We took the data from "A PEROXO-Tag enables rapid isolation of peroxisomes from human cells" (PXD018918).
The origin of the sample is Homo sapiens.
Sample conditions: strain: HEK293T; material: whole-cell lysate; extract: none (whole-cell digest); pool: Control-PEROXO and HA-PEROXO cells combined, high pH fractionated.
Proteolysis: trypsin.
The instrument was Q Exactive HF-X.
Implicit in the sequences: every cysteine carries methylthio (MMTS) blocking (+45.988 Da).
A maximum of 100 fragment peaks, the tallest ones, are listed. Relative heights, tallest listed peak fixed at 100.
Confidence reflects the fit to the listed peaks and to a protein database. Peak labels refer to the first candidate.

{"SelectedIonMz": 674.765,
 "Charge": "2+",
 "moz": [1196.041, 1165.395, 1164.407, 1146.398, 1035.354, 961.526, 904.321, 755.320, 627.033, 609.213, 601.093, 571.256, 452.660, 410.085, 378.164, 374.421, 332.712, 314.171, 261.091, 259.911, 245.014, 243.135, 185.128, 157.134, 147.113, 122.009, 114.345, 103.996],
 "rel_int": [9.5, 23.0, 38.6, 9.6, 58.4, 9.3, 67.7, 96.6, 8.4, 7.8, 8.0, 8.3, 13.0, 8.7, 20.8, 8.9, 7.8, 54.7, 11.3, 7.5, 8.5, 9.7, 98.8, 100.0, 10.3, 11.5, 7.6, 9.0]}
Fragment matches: 147.11 -> y1 | 157.13 -> a2 | 185.13 -> b2 | 243.14 -> internal LE | 261.09 -> internal EM | 314.17 -> b3 | 378.16 -> y6++ | 410.09 -> internal EMC | 452.66 -> y7++ | 609.21 -> internal PSCFQ | 755.32 -> y6 | 904.32 -> y7 | 1035.35 -> y8 | 1146.40 -> y9-H2O | 1164.41 -> y9
Possible peptides:
#1 ALEMCPSCFQK, 99%
Formula: C55H89N13O16S5; Intensity explained: 83%; Bonds covered: 5 of 10; Organism: Homo sapiens